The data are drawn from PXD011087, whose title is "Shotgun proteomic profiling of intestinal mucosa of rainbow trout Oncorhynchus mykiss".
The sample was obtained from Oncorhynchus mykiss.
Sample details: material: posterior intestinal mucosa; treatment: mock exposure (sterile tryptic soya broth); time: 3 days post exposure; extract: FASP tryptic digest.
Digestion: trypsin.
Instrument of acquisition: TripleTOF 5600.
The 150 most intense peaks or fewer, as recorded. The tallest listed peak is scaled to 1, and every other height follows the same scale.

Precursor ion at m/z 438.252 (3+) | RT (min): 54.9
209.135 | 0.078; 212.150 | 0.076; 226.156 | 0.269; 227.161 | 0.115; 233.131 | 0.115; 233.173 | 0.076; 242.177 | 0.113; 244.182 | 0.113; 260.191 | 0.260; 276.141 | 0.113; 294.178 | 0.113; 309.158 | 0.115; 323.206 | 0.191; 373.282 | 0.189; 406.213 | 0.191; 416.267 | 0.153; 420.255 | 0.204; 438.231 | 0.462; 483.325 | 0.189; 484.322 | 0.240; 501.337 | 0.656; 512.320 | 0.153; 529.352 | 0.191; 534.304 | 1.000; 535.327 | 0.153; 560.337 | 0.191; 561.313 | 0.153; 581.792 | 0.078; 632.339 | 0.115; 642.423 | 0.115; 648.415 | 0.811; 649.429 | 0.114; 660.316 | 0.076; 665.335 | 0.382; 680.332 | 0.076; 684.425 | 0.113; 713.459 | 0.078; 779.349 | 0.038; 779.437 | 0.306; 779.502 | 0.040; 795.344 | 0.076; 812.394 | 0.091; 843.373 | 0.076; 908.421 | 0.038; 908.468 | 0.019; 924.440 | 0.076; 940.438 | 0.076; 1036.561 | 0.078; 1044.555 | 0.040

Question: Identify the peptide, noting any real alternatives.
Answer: KPPPNMFQIIK
Match probability: 99%

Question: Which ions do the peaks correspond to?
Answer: 226.156: b2 | 260.191: y2 | 323.206: b3 | 373.282: y3 | 420.255: b4 | 483.325: y4-H2O | 484.322: y4-NH3 | 501.337: y4 | 534.304: b5 | 648.415: y5 | 665.335: b6 | 779.437: y6 | 812.394: b7

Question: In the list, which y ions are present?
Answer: y2, y3, y4, y5 and y6.

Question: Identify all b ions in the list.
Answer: b2, b3, b4, b5, b6 and b7.